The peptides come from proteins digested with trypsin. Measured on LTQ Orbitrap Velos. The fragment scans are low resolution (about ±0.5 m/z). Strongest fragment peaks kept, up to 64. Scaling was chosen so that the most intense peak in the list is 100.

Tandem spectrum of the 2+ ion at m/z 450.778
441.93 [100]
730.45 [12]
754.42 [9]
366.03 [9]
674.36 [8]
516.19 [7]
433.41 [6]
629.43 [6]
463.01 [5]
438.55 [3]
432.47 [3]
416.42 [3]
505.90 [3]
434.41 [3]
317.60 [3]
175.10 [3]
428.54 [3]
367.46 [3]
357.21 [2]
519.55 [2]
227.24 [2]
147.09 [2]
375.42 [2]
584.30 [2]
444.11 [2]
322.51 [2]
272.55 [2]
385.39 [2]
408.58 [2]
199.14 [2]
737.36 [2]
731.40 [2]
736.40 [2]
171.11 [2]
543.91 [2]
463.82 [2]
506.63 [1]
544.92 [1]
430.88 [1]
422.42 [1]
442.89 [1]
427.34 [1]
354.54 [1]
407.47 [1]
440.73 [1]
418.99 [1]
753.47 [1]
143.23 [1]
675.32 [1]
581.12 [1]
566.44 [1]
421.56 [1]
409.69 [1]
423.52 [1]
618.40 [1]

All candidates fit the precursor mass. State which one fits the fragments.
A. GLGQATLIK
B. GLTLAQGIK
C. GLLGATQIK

Selected: B, GLTLAQGIK.

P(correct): 0.99
Annotation: {"y1+": 147.09, "y5+": 516.19, "y6+": 629.43, "y7+": 730.45, "y7++": 366.03, "b6+": 584.30, "b8+": 754.42, "precursor-H2O++": 441.93, "y7+ isotope": 731.40}